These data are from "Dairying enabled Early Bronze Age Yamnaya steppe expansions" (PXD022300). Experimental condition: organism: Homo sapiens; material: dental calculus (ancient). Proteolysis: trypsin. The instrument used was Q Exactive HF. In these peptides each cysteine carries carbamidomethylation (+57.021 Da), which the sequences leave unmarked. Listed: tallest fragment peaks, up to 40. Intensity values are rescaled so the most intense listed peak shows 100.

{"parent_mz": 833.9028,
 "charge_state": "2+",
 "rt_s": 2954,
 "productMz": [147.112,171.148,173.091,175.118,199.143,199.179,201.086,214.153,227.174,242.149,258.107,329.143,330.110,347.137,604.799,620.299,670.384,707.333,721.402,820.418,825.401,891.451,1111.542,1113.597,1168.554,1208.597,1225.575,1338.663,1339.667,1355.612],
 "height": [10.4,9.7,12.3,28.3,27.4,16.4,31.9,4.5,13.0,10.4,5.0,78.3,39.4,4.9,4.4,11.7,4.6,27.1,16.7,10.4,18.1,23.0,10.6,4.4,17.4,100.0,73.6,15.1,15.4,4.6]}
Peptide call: AEQLGGGYALSSWAEK
Reliability: good, 90%
Next best: none close
Matched intensity: 55%
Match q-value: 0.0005
Matched peaks:
m/z 147.112: y1
m/z 173.091: a2
m/z 201.086: b2
m/z 214.153: internal QL-CO
m/z 242.149: internal QL
m/z 258.107: internal EQ
m/z 329.143: b3
m/z 620.299: y5
m/z 707.333: y6
m/z 820.418: y7
m/z 891.451: y8
m/z 1111.542: y10
m/z 1168.554: y11
m/z 1225.575: y12
m/z 1338.663: y13
m/z 1339.667: y13 M+1